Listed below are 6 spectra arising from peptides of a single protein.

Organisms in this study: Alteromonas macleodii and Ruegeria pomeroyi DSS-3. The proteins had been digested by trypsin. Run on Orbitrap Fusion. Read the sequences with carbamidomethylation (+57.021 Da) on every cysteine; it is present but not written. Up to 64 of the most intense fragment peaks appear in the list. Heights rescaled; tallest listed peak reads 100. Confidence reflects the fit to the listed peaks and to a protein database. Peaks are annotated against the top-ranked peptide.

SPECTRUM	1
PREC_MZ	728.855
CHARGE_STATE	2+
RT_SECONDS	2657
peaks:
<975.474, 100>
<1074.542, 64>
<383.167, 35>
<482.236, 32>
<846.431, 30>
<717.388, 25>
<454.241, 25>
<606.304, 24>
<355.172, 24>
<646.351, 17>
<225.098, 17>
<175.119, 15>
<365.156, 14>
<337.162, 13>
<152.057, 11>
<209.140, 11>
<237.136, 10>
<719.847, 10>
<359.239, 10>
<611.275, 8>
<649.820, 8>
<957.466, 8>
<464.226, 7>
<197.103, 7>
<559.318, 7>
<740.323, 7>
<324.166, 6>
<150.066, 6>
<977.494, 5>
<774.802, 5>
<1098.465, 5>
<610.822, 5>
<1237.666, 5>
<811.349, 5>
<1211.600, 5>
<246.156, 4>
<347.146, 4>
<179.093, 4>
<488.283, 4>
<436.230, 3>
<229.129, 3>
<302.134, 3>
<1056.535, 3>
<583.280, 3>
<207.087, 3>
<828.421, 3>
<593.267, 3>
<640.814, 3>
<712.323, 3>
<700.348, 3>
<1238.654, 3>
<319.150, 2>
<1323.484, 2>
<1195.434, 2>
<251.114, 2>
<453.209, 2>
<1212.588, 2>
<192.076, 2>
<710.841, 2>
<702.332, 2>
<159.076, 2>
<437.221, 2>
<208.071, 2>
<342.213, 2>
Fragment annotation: 175.119 = y1 +R, 246.156 = y2 +A, 359.239 = y3 +I, 488.283 = y4 +E, 559.318 = y5 +A, 646.351 = y6 +S, 717.388 = y7 +A, 846.431 = y8 +E, 975.474 = y9 +E, 1074.542 = y10 +V, 1211.600 = y11 +H, 606.304 = y11++, 649.820 = y12++ +S, 700.348 = y13++ +T, 159.076 = b2 +GT, 383.167 = b4 +SH, 482.236 = b5 +V, 611.275 = b6 +E, 740.323 = b7 +E, 811.349 = b8 +A, 1098.465 = b11 +SAE, 229.129 = y2-NH3, 342.213 = y3-NH3, 828.421 = y8-H2O, 957.466 = y9-H2O, 1056.535 = y10-H2O, 640.814 = y12-H2O++, 365.156 = b4-H2O, 464.226 = b5-H2O, 593.267 = b6-H2O, 355.172 = a4, 454.241 = a5, 583.280 = a6, 712.323 = a7, 719.847 = precursor-H2O++, 197.103 = SH-CO internal, 207.087 = SH-H2O internal, 209.140 = HV-CO internal, 225.098 = SH internal, 237.136 = HV internal, 324.166 = SHV internal, 453.209 = SHVE internal
Interpretation: GTSHVEEASAEIAR 99%

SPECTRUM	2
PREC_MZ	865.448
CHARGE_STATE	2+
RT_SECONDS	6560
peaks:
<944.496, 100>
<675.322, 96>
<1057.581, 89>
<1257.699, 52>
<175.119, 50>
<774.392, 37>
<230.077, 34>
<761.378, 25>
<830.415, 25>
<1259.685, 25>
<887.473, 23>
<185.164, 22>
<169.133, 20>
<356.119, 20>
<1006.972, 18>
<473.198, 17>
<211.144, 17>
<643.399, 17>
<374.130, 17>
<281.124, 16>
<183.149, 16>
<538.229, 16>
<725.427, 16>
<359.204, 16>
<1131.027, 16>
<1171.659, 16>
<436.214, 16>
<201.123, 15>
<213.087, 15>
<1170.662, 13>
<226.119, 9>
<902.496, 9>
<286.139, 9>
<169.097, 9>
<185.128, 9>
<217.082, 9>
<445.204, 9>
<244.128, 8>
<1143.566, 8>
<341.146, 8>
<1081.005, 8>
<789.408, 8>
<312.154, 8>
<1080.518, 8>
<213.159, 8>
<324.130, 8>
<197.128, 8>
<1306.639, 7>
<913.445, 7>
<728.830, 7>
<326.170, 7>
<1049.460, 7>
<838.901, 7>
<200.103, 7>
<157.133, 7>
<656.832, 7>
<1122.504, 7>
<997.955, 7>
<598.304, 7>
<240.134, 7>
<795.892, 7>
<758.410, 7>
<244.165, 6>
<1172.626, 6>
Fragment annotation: 175.119 = y1 +R, 675.322 = y6, 774.392 = y7 +V, 887.473 = y8 +L, 944.496 = y9 +G, 1057.581 = y10 +I, 1170.662 = y11 +I, 1257.699 = y12 +S, 230.077 = b2 +ND, 374.130 = b4 +SG, 473.198 = b5 +V, 356.119 = b4-H2O, 445.204 = a5, 169.097 = PA internal, 169.133 = VP-CO internal, 185.164 = LV-CO internal, 197.128 = VP internal, 201.123 = SI internal, 213.159 = LV internal, 226.119 = SGV-H2O internal, 244.128 = SGV internal, 1171.659 = y11 M+1
Interpretation: NDSGVSIIGLVPASMNR 99%

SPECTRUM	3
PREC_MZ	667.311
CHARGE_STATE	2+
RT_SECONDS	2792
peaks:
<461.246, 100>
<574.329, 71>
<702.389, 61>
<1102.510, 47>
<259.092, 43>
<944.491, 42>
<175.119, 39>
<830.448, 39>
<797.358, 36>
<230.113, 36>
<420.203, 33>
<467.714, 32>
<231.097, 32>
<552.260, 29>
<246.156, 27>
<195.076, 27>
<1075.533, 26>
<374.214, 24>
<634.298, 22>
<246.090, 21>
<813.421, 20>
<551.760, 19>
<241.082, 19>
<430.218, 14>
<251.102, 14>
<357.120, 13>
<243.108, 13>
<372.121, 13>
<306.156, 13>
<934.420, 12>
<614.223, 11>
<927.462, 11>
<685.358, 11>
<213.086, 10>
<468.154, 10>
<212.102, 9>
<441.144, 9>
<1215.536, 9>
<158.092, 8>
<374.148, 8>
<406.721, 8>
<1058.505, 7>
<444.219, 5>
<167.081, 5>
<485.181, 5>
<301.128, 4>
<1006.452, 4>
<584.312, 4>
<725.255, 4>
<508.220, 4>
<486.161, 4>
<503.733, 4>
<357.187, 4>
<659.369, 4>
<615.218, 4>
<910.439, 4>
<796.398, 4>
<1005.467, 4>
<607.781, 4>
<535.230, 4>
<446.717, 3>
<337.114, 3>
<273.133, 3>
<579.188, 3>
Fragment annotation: 175.119 = y1 +R, 246.156 = y2 +A, 374.214 = y3 +Q, 461.246 = y4 +S, 574.329 = y5 +L, 702.389 = y6 +Q, 830.448 = y7 +Q, 944.491 = y8 +N, 1075.533 = y9 +M, 259.092 = b2 +EE, 158.092 = y1-NH3, 357.187 = y3-NH3, 444.219 = y4-NH3, 685.358 = y6-NH3, 813.421 = y7-NH3, 406.721 = y7-H2O++, 927.462 = y8-NH3, 1058.505 = y9-NH3, 241.082 = b2-H2O, 372.121 = b3-H2O, 486.161 = b4-H2O, 614.223 = b5-H2O, 231.097 = a2, 243.108 = NQ internal, 246.090 = MN internal, 374.148 = MNQ internal
Interpretation: EEMNQQLSQAR 99%
Probably co-isolated: TQPAHYVDMNR/2 at m/z 666.31, with 230.113 = b2, 420.203 = y3, 535.230 = y4, 634.298 = y5, 797.358 = y6, 934.420 = y7, 1102.510 = y9

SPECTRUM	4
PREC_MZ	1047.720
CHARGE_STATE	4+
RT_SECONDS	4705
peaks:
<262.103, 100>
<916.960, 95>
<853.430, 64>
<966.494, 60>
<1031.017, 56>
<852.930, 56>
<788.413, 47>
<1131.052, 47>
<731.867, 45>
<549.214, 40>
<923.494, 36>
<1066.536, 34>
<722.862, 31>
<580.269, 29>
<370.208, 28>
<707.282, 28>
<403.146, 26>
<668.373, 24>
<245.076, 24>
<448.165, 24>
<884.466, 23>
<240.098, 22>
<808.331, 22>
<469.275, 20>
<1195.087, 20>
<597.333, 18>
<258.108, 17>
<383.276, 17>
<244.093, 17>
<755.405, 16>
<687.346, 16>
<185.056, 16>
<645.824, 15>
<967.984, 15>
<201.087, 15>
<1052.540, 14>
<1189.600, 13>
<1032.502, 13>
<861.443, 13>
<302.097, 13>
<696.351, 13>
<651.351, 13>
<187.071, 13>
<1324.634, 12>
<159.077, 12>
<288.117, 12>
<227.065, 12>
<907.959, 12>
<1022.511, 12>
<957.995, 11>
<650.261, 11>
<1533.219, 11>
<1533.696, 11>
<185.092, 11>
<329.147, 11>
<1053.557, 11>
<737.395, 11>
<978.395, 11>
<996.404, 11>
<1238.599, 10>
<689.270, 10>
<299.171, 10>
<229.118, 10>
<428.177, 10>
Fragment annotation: 262.103 = y2 +DQ, 448.165 = y4 +GE, 549.214 = y5 +T, 650.261 = y6 +T, 707.282 = y7 +G, 808.331 = y8 +T, 996.404 = y10 +ST, 383.276 = b3 +LIR, 923.494 = b8, 1052.540 = b9 +E, 1189.600 = b10 +H, 645.824 = b11++ +T, 696.351 = b12++ +T, 731.867 = b13++ +A, 788.413 = b14++ +L, 852.930 = b15++ +E, 916.960 = b16++ +Q, 966.494 = b17++ +V, 1031.017 = b18++ +E, 1066.536 = b19++ +A, 1131.052 = b20++ +E, 1195.087 = b21++ +Q, 1238.599 = b22++ +S, 1324.634 = b24++ +GD, 244.093 = y2-H2O, 245.076 = y2-NH3, 689.270 = y7-H2O, 978.395 = y10-H2O, 687.346 = b12-H2O++, 722.862 = b13-H2O++, 907.959 = b16-H2O++, 1022.511 = b18-NH3++, 159.077 = TG internal, 187.071 = AD internal, 201.087 = EA internal, 229.118 = VE internal, 240.098 = EQ-H2O internal, 258.108 = EQ internal, 288.117 = ADT internal, 302.097 = DAD internal, 329.147 = EQA internal, 403.146 = DADT internal, 853.430 = b15++ M+1
Interpretation: LIRPEQADEHTTALEQVEAEQSGDADTEQSTTGTTGEDQ 99%

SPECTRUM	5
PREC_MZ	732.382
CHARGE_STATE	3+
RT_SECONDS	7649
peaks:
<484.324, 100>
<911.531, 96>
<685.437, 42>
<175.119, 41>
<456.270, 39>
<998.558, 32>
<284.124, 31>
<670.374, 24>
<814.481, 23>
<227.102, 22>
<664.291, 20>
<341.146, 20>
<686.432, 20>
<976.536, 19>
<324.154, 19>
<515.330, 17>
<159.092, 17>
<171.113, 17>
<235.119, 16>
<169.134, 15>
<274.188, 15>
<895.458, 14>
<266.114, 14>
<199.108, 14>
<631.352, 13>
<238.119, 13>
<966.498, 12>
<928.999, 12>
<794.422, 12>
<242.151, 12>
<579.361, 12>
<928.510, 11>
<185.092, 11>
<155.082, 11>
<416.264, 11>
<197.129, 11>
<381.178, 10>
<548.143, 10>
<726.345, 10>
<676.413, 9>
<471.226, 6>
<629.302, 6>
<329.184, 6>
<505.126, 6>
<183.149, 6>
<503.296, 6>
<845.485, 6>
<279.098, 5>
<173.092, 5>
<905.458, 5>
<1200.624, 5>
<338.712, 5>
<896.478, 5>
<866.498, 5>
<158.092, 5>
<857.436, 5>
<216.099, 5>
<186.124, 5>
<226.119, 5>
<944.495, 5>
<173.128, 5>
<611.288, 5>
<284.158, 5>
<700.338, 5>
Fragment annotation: 175.119 = y1 +R, 416.264 = y3 +QL, 515.330 = y4 +V, 685.437 = y6 +GL, 814.481 = y7 +E, 911.531 = y8 +P, 456.270 = y8++, 998.558 = y9 +S, 284.124 = b3 +[-17.0265]-QTA, 341.146 = b4 +G, 664.291 = b7 +PPE, 158.092 = y1-NH3, 266.114 = b3-H2O, 185.092 = a2, 155.082 = GP internal, 171.113 = GL internal, 173.092 = TA internal, 199.108 = PE-CO internal, 226.119 = AGP internal, 227.102 = PE internal, 242.151 = QL internal, 324.154 = PPE internal, 381.178 = GPPE internal, 471.226 = PPEF internal
Interpretation: [-17.0265]-QTAGPPEFTATLSPEGLVQLR 99%

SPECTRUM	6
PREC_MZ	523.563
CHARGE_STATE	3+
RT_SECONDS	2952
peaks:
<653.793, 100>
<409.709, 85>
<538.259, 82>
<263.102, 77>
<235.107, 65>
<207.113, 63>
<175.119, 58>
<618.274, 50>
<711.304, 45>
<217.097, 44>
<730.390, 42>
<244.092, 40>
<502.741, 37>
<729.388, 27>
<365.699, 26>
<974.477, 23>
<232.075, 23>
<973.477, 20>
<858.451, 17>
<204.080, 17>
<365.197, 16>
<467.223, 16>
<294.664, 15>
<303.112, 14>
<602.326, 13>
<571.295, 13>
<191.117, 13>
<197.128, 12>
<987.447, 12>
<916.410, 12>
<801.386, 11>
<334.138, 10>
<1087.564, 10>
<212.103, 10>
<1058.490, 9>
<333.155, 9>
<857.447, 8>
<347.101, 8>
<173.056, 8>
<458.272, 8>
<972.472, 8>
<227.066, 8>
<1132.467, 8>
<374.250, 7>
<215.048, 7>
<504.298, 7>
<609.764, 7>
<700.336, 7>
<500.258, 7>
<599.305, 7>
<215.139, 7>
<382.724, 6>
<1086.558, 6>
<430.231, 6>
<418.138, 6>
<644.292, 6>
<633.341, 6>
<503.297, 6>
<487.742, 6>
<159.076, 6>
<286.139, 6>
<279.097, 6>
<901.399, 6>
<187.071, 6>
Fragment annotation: 175.119 = y1 +R, 294.664 = y5++, 409.709 = y7++ +TE, 467.223 = y8++ +D, 502.741 = y9++ +A, 538.259 = y10++ +A, 618.274 = y11++ +C, 653.793 = y12++ +A, 711.304 = y13++ +D, 263.102 = b2 +FD, 334.138 = b3 +A, 500.258 = y4-NH3, 571.295 = y5-NH3, 700.336 = y6-NH3, 801.386 = y7-NH3, 916.410 = y8-NH3, 987.447 = y9-NH3, 1058.490 = y10-NH3, 609.764 = y11-NH3++, 235.107 = a2, 159.076 = DA-CO internal, 187.071 = DA internal, 204.080 = AC-CO internal, 232.075 = AC internal, 303.112 = ACA internal, 347.101 = DAC internal, 418.138 = DACA internal
Interpretation: FDACAADTEAARDR 99%

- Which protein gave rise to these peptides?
  OmpA domain protein (SPO3631, Q5LMD3, Ruegeria pomeroyi).

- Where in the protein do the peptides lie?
  NDSGVSIIGLVPASMNR (112-128), FDACAADTEAARDR (241-254), QTAGPPEFTATLSPEGLVQLR (348-368), GTSHVEEASAEIAR (437-450), EEMNQQLSQAR (541-551), LIRPEQADEHTTALEQVEAEQSGDADTEQSTTGTTGEDQ (599-637).

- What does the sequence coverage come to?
  They account for 116 of the protein's 637 residues (18%).